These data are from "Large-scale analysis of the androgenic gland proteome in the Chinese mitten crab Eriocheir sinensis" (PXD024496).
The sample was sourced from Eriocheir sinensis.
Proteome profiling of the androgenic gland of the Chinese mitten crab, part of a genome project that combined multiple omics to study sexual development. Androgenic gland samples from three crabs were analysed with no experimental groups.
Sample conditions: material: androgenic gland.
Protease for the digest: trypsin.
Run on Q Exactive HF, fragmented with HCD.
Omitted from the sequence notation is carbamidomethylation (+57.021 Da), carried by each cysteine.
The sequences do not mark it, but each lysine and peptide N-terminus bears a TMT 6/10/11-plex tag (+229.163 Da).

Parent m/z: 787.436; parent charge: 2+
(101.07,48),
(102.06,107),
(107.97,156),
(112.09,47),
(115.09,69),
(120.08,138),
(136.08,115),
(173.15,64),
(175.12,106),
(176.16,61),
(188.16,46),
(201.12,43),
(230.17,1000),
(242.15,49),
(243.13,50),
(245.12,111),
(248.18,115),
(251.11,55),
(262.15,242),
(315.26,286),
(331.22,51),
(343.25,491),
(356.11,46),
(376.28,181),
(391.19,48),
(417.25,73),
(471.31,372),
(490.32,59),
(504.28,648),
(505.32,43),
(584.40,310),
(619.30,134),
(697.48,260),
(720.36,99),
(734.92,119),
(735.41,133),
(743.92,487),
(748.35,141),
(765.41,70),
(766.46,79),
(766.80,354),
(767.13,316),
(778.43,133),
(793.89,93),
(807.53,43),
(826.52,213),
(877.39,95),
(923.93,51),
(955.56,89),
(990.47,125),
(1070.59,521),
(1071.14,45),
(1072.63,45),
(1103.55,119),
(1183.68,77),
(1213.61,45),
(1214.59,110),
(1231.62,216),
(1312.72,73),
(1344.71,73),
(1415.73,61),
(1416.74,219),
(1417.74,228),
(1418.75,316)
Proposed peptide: IQLLEEDLERS - very strong
Modified residues: only the fixed ones | Formula: C65[13C]4H117N16[15N]O24 | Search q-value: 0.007 | From protein: Tropomyosin (A4URH3) | Position in protein: 92-102 | Specificity: one end was not made by the enzyme | Residues the ladder does not order: none
Annotated peaks: 262.15 = y2, 391.19 = y3, 504.28 = y4, 619.30 = y5, 748.35 = y6, 877.39 = y7, 990.47 = y8, 1103.55 = y9, 1231.62 = y10, 343.25 = b1, 471.31 = b2, 584.40 = b3, 697.48 = b4, 826.52 = b5, 955.56 = b6, 1070.59 = b7, 1183.68 = b8, 1312.72 = b9, 734.92 = b10++, 245.12 = y2-NH3, 1213.61 = y10-H2O, 1214.59 = y10-NH3, 315.26 = a1, 778.43 = precursor-H2O++, 242.15 = int. QL, 243.13 = int. LE, 101.07 = imm(Q), 102.06 = imm(E), 112.09 = imm(R-NH3), 230.17 = intact tag, 735.41 = b10++ iso1